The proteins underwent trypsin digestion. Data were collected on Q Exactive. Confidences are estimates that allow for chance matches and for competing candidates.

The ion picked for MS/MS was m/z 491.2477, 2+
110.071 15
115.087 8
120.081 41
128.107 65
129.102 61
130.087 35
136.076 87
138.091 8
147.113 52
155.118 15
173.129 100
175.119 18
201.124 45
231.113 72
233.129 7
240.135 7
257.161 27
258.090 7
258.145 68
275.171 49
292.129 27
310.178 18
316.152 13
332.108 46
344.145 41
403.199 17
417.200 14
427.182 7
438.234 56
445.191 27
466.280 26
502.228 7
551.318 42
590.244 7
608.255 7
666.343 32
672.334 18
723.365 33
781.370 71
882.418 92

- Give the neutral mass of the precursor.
  Neutral mass = 2 × (m/z − 1.00728) = 980.481 Da.

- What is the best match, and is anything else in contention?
  VTDDLYQK [0.99]

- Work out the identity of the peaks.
  y(1)-H2O 129.102 | y(1)-NH3 130.087 | imm. Y 136.076 | y(1) 147.113 | a(2) 173.129 | b(2) 201.124 | y(2)-H2O 257.161 | y(2)-NH3 258.145 | y(2) 275.171 | int YQ 292.129 | b(3) 316.152 | int TDD 332.108 | int DDL 344.145 | y(3) 438.234 | int TDDL 445.191 | y(4) 551.318 | y(5) 666.343 | y(6) 781.370 | y(7) 882.418

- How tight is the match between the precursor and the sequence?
  We calculate m/z 491.2480, so the error is -0.6 ppm.